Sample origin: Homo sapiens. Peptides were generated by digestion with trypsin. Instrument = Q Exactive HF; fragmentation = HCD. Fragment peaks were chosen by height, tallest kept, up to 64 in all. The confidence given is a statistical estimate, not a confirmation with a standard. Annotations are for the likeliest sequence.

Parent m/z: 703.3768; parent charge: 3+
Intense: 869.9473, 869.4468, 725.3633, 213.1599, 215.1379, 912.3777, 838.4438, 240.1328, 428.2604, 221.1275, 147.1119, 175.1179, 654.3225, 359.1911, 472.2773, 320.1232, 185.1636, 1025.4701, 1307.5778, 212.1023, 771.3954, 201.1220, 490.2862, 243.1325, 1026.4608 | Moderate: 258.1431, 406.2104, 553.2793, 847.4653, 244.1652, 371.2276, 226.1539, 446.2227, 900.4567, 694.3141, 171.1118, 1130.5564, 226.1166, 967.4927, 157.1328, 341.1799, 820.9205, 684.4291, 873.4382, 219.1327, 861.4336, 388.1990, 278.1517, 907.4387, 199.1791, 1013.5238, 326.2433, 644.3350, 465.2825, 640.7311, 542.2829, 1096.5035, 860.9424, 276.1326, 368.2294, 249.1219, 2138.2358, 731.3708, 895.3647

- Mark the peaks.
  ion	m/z
y1+	147.1119
y2+	278.1517
y3+	406.2104
y4+	553.2793
y5+	654.3225
y6+	725.3633
y7+	838.4438
y8+	967.4927
y9+	1130.5564
y14++	820.9205
y15++	869.4468
b2+	243.1325
b3+	371.2276
y3-H2O+	388.1990
y15-NH3++	860.9424
a2+	215.1379
y15++ 13C	869.9473

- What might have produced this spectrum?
  LEKPPKEGVYELATFQMK [0.99]